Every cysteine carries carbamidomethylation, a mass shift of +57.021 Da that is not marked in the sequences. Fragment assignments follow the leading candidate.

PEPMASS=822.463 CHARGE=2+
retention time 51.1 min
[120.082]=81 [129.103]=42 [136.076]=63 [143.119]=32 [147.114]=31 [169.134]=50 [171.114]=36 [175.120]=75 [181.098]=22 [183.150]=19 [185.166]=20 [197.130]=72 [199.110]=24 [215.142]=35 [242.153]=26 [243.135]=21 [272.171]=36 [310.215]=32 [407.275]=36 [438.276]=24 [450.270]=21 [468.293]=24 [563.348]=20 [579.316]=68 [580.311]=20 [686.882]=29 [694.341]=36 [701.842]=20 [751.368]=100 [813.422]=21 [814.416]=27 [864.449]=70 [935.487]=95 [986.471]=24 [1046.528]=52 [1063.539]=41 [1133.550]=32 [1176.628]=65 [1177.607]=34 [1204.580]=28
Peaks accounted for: none
Peptide matches: not identified

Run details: Species sampled: Homo sapiens. The sample: material: kidney biopsy, formalin-fixed paraffin-embedded; clinical group: focal segmental glomerulosclerosis (children). Enzyme: trypsin. MS instrument: Q Exactive HF | fragmentation: HCD.